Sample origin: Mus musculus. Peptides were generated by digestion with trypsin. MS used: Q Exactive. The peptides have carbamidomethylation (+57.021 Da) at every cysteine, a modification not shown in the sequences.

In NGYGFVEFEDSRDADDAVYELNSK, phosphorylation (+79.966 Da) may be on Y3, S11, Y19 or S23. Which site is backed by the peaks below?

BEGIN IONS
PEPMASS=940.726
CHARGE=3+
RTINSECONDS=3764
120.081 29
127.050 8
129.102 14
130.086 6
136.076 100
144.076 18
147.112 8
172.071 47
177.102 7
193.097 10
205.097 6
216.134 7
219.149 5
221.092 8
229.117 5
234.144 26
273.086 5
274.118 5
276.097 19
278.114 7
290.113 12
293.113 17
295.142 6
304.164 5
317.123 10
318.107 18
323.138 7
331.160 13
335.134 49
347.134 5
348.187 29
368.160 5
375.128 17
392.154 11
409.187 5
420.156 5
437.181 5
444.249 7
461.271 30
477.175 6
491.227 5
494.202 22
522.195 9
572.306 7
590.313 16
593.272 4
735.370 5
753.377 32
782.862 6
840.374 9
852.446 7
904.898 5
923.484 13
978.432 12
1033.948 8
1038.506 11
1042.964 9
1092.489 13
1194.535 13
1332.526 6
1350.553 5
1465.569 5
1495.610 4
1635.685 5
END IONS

Ion evidence (b_3+ at 335.134 and b_4+ at 392.154) fits S11, not Y3. The fragment evidence, y_6+ at 753.377, y_8+ at 923.484 and y_9+ at 1038.506, agrees with S11 but not with Y19. The site that agrees with y_3+ at 348.187, y_4+ at 461.271 and y_6+ at 753.377 is S11 and not S23. Localized to S11: NGYGFVEFEDS[Phospho]RDADDAVYELNSK.

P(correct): 99%
Assigned peaks: 147.112 is y_1+ +K | 234.144 is y_2+ +S | 348.187 is y_3+ +N | 461.271 is y_4+ +L | 590.313 is y_5+ +E | 753.377 is y_6+ +Y | 852.446 is y_7+ +V | 923.484 is y_8+ +A | 1038.506 is y_9+ +D | 172.071 is b_2+ +NG | 335.134 is b_3+ +Y | 392.154 is b_4+ +G | 129.102 is y_1-H2O+ | 130.086 is y_1-NH3+ | 216.134 is y_2-H2O+ | 331.160 is y_3-NH3+ | 444.249 is y_4-NH3+ | 572.306 is y_5-H2O+ | 735.370 is y_6-H2O+ | 782.862 is y_14-H3PO4++ | 840.374 is y_15-H3PO4++ | 904.898 is y_16-H3PO4++ | 978.432 is y_17-H3PO4++ | 1092.489 is y_19-H3PO4++ | 1194.535 is y_21-H3PO4++ | 317.123 is b_3-H2O+ | 318.107 is b_3-NH3+ | 375.128 is b_4-NH3+ | 522.195 is b_5-NH3+ | 144.076 is a_2+ | 177.102 is int(GF-CO) | 193.097 is int(GY-CO) | 205.097 is int(GF) | 221.092 is int(GY) | 229.117 is int(VE) | 278.114 is int(GYG) | 293.113 is int(YE) | 304.164 is int(GFV) | 368.160 is int(YGF) | 120.081 is imm. F | 136.076 is imm. Y